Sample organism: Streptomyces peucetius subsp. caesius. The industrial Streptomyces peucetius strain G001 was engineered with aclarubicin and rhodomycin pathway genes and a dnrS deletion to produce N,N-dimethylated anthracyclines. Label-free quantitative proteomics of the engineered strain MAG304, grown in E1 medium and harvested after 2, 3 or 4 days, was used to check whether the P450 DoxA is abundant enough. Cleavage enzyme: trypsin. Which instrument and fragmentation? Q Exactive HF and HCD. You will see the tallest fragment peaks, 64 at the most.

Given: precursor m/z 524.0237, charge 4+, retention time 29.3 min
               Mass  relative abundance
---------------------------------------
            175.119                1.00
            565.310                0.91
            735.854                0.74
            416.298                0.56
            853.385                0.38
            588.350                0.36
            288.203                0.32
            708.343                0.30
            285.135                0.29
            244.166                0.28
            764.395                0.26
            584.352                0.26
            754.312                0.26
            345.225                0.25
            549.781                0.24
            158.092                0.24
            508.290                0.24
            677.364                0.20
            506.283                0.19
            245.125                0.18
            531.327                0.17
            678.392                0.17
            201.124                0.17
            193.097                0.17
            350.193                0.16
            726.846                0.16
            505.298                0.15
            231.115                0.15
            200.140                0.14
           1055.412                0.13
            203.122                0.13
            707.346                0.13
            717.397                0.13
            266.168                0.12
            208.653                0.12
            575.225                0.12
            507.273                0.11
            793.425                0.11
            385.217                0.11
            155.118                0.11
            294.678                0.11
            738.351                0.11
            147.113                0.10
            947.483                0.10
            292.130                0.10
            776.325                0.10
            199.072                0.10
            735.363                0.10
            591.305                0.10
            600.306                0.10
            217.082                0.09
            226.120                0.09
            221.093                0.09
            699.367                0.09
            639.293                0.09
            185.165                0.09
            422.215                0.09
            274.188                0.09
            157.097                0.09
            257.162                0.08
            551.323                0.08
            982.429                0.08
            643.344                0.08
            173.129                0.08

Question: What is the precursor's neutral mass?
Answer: That works out to 2092.066 Da: (m/z − 1.00728) × 4.

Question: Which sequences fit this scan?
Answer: LRDAKPAGSSDTTDLGYAVR
Conf.: 99%
Close rivals: none in contention

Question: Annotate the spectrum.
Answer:
  175.12 y1
  274.19 y2
  345.23 y3
  508.29 y4
  565.31 y5
  678.39 y6
  793.43 y7
  385.22 b3
  584.35 b5
  549.78 b11 2+
  600.31 b12 2+
  708.34 b14 2+
  158.09 y1-NH3
  257.16 y2-NH3
  591.31 b12-H2O 2+
  226.12 int. PAG
  292.13 int. GYA